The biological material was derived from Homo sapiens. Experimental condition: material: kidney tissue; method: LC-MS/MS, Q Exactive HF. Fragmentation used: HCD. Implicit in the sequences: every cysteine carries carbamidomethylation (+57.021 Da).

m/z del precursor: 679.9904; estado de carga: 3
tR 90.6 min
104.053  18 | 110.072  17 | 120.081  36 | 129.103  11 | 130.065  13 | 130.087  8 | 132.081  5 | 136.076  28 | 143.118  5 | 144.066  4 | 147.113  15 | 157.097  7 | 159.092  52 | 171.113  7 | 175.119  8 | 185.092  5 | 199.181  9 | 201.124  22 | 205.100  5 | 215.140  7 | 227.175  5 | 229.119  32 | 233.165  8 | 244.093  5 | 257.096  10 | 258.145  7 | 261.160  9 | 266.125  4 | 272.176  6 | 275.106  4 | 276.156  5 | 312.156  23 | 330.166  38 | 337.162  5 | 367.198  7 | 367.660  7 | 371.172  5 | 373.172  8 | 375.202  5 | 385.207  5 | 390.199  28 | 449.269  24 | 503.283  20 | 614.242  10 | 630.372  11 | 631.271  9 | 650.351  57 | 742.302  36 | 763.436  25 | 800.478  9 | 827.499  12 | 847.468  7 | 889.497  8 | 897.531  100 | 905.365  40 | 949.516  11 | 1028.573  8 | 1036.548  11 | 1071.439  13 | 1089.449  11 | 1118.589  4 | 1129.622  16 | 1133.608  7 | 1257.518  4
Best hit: (ac)-TMMAHQYPSWIFINEK, firm, 99%
Calculated monoisotopic mass: 2036.9488 Da | Share of listed intensity explained: 57% | Protein match: Ras association domain-containing protein 6 (RASSF6, Q6ZTQ3) | Position in protein: 34-49 | Species: Homo sapiens | Observed mass: 2036.949 Da | Residues the ladder does not order: M3-H5
Identified fragments:
  104.053 imm(M)
  110.072 imm(H)
  120.081 imm(F)
  129.103 y(1)-H2O
  130.087 y(1)-NH3
  136.076 imm(Y)
  144.066 b(1)
  147.113 y(1)
  157.097 internal PS-CO
  159.092 imm(W)
  185.092 internal PS
  233.165 internal IF-CO
  244.093 internal NE
  257.096 b(2)-H2O
  258.145 y(2)-H2O
  261.160 internal IF
  266.125 internal HQ
  275.106 b(2)
  276.156 y(2)
  337.162 internal AHQ
  371.172 internal PSW
  373.172 y(3)-NH3
  375.202 internal FIN
  390.199 y(3)
  503.283 y(4)
  614.242 b(5)
  650.351 y(5)
  742.302 b(6)
  763.436 y(6)
  905.365 b(7)
  949.516 y(7)
  1036.548 y(8)
  1071.439 b(9)-H2O
  1089.449 b(9)
  1133.608 y(9)
  1257.518 b(10)-H2O
Probably mixed in: VETMPGLGWVLR, 2+, precursor 679.37. Ions: y(1) 175.119, b(2) 229.119, b(3) 330.166, y(5) 630.372, y(7) 800.478, y(8) 897.531, y(9) 1028.573, y(10) 1129.622